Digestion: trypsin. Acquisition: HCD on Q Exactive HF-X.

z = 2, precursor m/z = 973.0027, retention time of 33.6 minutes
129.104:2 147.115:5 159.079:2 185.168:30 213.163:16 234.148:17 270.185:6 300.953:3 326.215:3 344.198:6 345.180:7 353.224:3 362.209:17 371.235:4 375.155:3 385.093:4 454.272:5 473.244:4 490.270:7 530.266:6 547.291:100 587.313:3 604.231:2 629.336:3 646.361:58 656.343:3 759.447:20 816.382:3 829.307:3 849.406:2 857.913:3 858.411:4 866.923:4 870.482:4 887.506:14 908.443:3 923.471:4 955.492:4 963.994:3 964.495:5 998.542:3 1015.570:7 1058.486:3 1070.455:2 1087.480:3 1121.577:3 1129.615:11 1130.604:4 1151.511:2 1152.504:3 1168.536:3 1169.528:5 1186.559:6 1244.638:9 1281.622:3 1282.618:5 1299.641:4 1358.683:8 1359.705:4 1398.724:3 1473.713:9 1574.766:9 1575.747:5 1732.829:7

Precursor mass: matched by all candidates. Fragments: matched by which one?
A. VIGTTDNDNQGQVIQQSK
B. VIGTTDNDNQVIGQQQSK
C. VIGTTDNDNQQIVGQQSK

C: VIGTTDNDNQQIVGQQSK. Counting the matched b and y ions gives 19 for A, 19 for B and 23 for C.

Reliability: almost certain, 99%
Peak identities: 147.115 (y1) | 234.148 (y2) | 362.209 (y3) | 490.270 (y4) | 547.291 (y5) | 646.361 (y6) | 759.447 (y7) | 887.506 (y8) | 1015.570 (y9) | 1129.615 (y10) | 1244.638 (y11) | 1358.683 (y12) | 1473.713 (y13) | 1574.766 (y14) | 1732.829 (y16) | 866.923 (y16^2+) | 923.471 (y17^2+) | 213.163 (b2) | 270.185 (b3) | 371.235 (b4) | 587.313 (b6) | 816.382 (b8) | 1058.486 (b10) | 1186.559 (b11) | 1299.641 (b12) | 129.104 (y1-18) | 344.198 (y3-18) | 345.180 (y3-17) | 473.244 (y4-17) | 530.266 (y5-17) | 629.336 (y6-17) | 870.482 (y8-17) | 998.542 (y9-17) | 857.913 (y16-18^2+) | 858.411 (y16-17^2+) | 353.224 (b4-18) | 454.272 (b5-18) | 1168.536 (b11-18) | 1169.528 (b11-17) | 1281.622 (b12-18) | 1282.618 (b12-17) | 185.168 (a2) | 963.994 (parent-18^2+) | 964.495 (parent-17^2+) | 159.079 (internal GT) | 375.155 (internal GTTD)